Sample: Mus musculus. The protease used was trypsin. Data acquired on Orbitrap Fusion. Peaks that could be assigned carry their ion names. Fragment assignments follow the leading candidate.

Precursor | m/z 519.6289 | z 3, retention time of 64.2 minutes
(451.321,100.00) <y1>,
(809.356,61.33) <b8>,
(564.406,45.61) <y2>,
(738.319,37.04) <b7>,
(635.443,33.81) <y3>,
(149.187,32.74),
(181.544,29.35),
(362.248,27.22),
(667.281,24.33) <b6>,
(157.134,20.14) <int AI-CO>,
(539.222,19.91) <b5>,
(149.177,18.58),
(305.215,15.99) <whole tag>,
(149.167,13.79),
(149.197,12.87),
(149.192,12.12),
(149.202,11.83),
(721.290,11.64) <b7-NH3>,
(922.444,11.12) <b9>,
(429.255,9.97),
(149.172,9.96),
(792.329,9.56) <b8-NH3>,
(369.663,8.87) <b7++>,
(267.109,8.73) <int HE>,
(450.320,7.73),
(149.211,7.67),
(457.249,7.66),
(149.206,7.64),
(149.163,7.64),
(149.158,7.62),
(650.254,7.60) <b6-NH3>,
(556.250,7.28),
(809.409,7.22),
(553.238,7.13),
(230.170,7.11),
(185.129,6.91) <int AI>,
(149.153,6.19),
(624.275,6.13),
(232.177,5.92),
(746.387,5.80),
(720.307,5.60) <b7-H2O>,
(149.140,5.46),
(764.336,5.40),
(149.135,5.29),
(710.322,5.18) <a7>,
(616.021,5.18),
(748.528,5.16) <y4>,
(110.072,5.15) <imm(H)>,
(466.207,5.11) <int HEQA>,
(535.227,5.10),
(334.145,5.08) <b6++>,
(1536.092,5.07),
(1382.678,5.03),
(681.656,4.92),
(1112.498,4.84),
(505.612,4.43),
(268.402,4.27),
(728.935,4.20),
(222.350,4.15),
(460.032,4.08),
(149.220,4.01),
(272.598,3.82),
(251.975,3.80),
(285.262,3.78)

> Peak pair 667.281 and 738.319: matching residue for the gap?
The gap amounts to 71.038; the matching residue is alanine (A) at residue mass 71.037.

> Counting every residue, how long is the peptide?
Length: 12 residues.

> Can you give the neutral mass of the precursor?
1555.865 Da. Working: subtract the proton mass 1.00728 from the m/z, then multiply by 3.

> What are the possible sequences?
1. NASHEQAAIALK(tmtpro) (prob. 0.99)